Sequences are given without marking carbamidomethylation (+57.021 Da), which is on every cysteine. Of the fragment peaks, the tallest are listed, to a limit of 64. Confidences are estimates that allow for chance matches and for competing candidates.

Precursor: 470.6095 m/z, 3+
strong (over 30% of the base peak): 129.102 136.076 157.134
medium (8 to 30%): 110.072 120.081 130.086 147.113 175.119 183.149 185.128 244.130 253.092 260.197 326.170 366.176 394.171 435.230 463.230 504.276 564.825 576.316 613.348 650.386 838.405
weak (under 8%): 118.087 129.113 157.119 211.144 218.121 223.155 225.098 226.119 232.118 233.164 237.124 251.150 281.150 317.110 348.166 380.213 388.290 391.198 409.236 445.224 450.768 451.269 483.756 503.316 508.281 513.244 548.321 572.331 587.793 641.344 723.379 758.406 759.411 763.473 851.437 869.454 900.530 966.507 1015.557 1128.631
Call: AIPLDHIFDKIK
Match probability: 99%
Could also be: n/a
Mods: none
Elemental formula: C67H108N16O17
Theoretical neutral mass: 1408.8078 Da
Intensity explained: 73%
Backbone bonds with an ion: 10 of 11
Measured neutral mass: 1408.807 Da
Order taken from the database: A1-I2
Fragment annotation: 110.072: imm. H, 120.081: imm. F, 129.102: y1-H2O, 130.086: y1-NH3, 147.113: y1, 157.134: a2, 183.149: int IP-CO, 185.128: b2, 211.144: int IP, 223.155: int HI-CO, 225.098: int DH-CO, 244.130: int DK, 251.150: int HI, 253.092: int DH, 260.197: y2, 326.170: int PLD, 366.176: int LDH, 388.290: y3, 391.198: int FDK, 409.236: y10³⁺, 450.768: y7²⁺, 451.269: y7²⁺ M+1, 463.230: int PLDH, 503.316: y4, 508.281: y8²⁺, 513.244: int DHIF, 564.825: y9²⁺, 576.316: int PLDHI, 613.348: y10²⁺, 650.386: y5, 723.379: int PLDHIF, 763.473: y6, 900.530: y7, 1015.557: y8, 1128.631: y9

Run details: Sample: Dreissena polymorpha. The protein sample was treated with trypsin for digestion. Spectra were acquired on Q Exactive.